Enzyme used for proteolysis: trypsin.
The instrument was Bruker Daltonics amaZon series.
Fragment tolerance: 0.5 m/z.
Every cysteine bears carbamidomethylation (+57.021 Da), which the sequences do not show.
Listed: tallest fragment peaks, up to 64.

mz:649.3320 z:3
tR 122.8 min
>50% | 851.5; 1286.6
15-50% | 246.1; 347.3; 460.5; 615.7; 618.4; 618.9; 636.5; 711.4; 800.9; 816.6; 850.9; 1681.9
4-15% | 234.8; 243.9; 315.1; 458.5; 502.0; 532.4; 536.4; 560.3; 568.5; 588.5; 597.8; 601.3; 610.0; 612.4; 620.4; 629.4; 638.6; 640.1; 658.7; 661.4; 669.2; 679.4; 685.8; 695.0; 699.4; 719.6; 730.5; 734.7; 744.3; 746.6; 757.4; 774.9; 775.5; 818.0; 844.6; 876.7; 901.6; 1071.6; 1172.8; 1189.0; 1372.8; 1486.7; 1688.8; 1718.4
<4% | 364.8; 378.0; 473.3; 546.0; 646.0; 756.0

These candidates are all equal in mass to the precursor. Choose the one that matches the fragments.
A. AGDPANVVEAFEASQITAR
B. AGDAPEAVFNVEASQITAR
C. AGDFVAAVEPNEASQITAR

(B)
Matched b and y ions by option: 10 for A, 14 for B and 9 for C.

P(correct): 0.99
Identified fragments:
- 246.1: y2
- 347.3: y3
- 460.5: y4
- 588.5: y5
- 746.6: y7
- 618.4: y11^2+
- 816.6: y15^2+
- 243.9: b3
- 315.1: b4
- 612.4: b7
- 711.4: b8
- 1071.6: b11
- 636.5: b13^2+
- 1486.7: b15
- 850.9: b17^2+